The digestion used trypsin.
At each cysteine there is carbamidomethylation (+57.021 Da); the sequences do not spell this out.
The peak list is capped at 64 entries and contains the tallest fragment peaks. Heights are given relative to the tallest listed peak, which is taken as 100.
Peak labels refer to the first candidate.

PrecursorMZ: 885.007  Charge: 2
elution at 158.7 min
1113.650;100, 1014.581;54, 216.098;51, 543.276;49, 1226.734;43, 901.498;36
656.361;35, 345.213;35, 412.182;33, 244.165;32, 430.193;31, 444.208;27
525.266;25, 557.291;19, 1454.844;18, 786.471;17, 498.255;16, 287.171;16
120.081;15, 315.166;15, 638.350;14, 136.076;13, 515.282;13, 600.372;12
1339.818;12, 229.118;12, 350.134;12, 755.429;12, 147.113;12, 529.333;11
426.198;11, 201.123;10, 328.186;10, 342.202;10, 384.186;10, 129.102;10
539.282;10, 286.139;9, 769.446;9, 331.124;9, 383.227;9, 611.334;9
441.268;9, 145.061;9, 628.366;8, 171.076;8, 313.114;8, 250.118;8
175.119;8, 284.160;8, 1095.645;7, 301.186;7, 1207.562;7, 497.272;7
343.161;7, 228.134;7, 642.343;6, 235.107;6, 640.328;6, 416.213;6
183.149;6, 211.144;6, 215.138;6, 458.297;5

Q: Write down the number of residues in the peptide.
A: Length: 18 residues.

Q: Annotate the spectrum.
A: 147.113 = y(1); 244.165 = y(2); 345.213 = y(3); 458.297 = y(4); 529.333 = y(5); 600.372 = y(6); 786.471 = y(8); 901.498 = y(9); 1014.581 = y(10); 1113.650 = y(11); 1226.734 = y(12); 1339.818 = y(13); 1454.844 = y(14); 145.061 = b(2); 216.098 = b(3); 315.166 = b(4); 430.193 = b(5); 543.276 = b(6); 656.361 = b(7); 755.429 = b(8); 129.102 = y(1)-18; 328.186 = y(3)-17; 441.268 = y(4)-17; 769.446 = y(8)-17; 1095.645 = y(11)-18; 412.182 = b(5)-18; 525.266 = b(6)-18; 638.350 = b(7)-18; 287.171 = a(4); 515.282 = a(6); 628.366 = a(7); 201.123 = int DL-28; 215.138 = int LT; 228.134 = int GAV; 229.118 = int DL; 286.139 = int AVD; 342.202 = int DLI; 343.161 = int GAVD; 383.227 = int ALTP

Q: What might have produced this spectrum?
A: SGAVDLIVIDSVAALTPK
Posterior probability: 99%

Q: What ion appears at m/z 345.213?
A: The signal at m/z 345.213 corresponds to y(3), namely the last 3 residues (TPK), charge 1+.

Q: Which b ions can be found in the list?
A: b2, b3, b4, b5, b6, b7 and b8.